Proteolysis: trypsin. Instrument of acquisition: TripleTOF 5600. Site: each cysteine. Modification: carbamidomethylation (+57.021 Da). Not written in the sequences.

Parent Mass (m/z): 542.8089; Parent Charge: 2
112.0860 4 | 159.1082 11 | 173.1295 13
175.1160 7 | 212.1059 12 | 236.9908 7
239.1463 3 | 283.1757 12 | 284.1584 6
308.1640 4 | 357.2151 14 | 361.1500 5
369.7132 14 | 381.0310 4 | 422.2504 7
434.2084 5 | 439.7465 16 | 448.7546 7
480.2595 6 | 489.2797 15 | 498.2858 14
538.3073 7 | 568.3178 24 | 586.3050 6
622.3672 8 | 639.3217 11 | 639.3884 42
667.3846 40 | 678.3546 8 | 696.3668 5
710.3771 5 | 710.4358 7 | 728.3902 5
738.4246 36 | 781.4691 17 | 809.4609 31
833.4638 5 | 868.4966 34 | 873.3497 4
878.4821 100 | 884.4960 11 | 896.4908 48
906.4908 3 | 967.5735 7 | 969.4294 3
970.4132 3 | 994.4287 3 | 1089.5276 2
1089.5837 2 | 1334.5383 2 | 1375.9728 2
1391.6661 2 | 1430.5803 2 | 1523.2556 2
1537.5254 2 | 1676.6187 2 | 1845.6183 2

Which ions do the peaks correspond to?
- 728.3902: y9
- 884.4960: y10 +R
- 568.3178: b6
- 667.3846: b7 +V
- 738.4246: b8 +A
- 369.7132: b8++
- 809.4609: b9 +A
- 896.4908: b10 +S
- 448.7546: b10++
- 498.2858: b11++ +V
- 710.3771: y9-H2O
- 878.4821: b10-H2O
- 439.7465: b10-H2O++
- 489.2797: b11-H2O++
- 173.1295: a2
- 639.3884: a7
- 781.4691: a9
- 868.4966: a10
- 112.0860: immonium R-NH3

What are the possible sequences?
TVRPGGVAASVA (very high, 99%)

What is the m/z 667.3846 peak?
At m/z 667.3846 the ion is b7, which denotes the first 7 residues (TVRPGGV), charge 1+.

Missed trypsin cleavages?
No.

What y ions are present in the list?
y9 and y10.

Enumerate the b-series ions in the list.
b6, b7, b8, b9, b10 and b11.